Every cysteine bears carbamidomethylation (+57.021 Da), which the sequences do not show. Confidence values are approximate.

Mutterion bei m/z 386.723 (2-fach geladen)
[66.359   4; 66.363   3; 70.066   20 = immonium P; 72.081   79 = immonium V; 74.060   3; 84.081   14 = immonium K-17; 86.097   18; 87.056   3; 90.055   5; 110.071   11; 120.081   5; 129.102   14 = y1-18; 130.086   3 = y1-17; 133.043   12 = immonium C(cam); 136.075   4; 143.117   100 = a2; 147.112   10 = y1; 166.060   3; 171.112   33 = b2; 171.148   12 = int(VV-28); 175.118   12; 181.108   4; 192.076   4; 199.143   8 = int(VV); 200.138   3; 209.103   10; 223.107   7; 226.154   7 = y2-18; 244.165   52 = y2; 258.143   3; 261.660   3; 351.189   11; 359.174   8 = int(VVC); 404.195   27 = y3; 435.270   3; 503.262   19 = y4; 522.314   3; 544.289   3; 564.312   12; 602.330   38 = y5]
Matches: {"AVVVCPK": "99%"}
PTMs: only the fixed ones
Chemical formula: C34H61N9O9S
Theoretical neutral mass: 771.4313 Da
Intensity explained: 77%
Bonds covered: 5 of 6
Protein match: Heterogeneous nuclear ribonucleoprotein U (Hnrnpu, Q8VEK3)
Precursor neutral mass: 771.431 Da

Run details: The sample was sourced from Mus musculus. Sample details: strain: Pkd1 flox/flox; Pax8rtTA; TetOCre; material: primary kidney cell culture; extract: anti-Anks3 immunoprecipitate, 75 kDa gel band. Digestion protease: trypsin. Acquired on Q Exactive Plus.